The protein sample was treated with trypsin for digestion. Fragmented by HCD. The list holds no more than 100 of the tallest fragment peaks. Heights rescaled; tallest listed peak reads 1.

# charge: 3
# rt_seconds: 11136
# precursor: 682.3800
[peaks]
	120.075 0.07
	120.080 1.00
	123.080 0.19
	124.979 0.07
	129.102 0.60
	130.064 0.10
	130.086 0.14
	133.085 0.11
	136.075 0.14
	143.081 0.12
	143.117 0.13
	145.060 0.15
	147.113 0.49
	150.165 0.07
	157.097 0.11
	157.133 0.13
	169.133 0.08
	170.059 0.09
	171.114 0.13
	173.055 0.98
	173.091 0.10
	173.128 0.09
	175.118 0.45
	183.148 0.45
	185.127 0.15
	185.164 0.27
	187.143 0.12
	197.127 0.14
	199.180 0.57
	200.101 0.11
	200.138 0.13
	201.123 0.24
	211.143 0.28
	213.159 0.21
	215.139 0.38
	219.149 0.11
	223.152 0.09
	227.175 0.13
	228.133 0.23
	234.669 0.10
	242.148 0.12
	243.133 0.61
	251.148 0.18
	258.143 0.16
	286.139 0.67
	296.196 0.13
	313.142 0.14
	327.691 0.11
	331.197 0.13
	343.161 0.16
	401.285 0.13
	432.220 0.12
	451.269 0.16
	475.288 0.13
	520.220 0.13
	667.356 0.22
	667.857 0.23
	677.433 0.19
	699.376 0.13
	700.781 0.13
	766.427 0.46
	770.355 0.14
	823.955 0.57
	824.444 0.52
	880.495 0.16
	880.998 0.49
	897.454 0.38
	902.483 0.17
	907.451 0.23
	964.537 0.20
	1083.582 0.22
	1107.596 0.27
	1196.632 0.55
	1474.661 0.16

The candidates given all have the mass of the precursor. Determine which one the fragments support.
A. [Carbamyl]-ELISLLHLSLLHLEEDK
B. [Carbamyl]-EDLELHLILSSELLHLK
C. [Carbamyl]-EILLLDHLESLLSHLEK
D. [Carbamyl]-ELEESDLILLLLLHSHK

[Carbamyl]-ELISLLHLSLLHLEEDK, option A. Tally of matched b and y ions: 9 for A, 2 for B, 5 for C and 4 for D.

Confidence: high
Marked peaks: 147.113 = y1, 520.220 = y4, 770.355 = y6, 1196.632 = y10, 667.356 = y11 2+, 823.955 = y14 2+, 880.495 = y15 2+, 173.055 = b1, 286.139 = b2, 129.102 = y1-H2O, 130.086 = y1-NH3, 145.060 = a1, 258.143 = a2, 667.857 = y11 2+ iso1